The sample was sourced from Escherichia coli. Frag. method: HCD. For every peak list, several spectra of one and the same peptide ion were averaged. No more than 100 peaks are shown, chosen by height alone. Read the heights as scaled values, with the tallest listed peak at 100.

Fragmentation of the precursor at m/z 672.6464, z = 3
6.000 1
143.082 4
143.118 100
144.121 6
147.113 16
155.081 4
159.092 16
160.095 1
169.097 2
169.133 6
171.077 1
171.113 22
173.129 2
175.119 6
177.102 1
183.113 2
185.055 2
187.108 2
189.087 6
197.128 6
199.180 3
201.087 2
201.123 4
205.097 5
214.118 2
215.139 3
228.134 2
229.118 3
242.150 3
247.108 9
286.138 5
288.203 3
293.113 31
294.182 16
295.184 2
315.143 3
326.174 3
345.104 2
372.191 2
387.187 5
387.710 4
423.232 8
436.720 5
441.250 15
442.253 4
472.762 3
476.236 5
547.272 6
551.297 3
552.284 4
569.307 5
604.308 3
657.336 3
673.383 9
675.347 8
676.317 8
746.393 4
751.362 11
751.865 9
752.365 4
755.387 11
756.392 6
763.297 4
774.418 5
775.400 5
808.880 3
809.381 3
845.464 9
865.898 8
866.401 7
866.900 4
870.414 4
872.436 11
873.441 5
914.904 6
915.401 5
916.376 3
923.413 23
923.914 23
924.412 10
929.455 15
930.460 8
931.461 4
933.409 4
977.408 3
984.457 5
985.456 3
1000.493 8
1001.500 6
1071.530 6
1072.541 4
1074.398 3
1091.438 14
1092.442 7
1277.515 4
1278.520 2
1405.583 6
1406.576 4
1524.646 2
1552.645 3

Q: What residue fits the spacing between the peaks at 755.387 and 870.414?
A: Measured gap 115.027 versus residue mass 115.027: a match to aspartate (D).

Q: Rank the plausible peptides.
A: GIDNDFRDVNDWQFFK [very high, 99%]

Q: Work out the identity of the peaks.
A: 143.118 = a2, 144.121 = a2 13C, 147.113 = y1, 159.092 = imm W, 160.095 = imm W 13C, 171.113 = b2, 201.123 = int ID-28, 214.118 = int VN, 229.118 = int ID, 286.138 = b3, 294.182 = y2, 295.184 = y2 13C, 315.143 = int WQ, 345.104 = int DND, 441.250 = y3, 442.253 = y3 13C, 551.297 = y4-18, 552.284 = y4-17, 569.307 = y4, 751.362 = y11(2+), 751.865 = y11(2+) 13C, 752.365 = y11(2+) 13C2, 755.387 = y5, 756.392 = y5 13C, 808.880 = y12(2+), 809.381 = y12(2+) 13C, 865.898 = y13(2+), 866.401 = y13(2+) 13C, 866.900 = y13(2+) 13C2, 870.414 = y6, 914.904 = y14-17(2+), 915.401 = y14-17(2+) 13C, 916.376 = b8-17, 923.413 = y14(2+), 923.914 = y14(2+) 13C, 924.412 = y14(2+) 13C2, 933.409 = b8, 984.457 = y7, 985.456 = y7 13C